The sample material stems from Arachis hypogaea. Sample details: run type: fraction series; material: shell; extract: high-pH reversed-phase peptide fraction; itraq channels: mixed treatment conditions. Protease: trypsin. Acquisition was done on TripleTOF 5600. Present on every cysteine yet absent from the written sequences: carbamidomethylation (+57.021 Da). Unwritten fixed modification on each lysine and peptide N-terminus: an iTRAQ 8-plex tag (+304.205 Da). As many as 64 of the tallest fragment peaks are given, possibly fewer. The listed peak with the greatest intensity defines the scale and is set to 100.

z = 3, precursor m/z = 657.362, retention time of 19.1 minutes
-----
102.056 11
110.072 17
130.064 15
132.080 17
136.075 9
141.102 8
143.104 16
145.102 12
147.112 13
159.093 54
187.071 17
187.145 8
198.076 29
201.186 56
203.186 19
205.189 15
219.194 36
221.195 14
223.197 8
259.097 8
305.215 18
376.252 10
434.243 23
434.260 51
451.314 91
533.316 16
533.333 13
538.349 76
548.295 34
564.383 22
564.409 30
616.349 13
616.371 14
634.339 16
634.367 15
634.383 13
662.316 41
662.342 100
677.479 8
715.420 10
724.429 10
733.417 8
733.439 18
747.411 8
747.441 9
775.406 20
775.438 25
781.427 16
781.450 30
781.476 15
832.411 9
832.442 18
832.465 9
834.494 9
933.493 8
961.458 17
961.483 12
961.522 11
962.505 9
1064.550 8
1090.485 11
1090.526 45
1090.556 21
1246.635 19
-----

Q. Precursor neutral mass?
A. That works out to 1969.064 Da: (m/z − 1.00728) × 3.

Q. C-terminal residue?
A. Lysine [K].

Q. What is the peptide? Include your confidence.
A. ENNIGEEVGWSK [high, 99%]

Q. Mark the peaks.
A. Imm-E (102.056); Imm-W (159.093); int GE (187.071); b1 (434.260); y1 (451.314); y2 (538.349); b2 (548.295); a3 (634.339); b3 (662.342); y3 (724.429); b4 (775.438); y4 (781.450); b5 (832.442); a6 (933.493); b6 (961.483); b7 (1090.526); b9 (1246.635)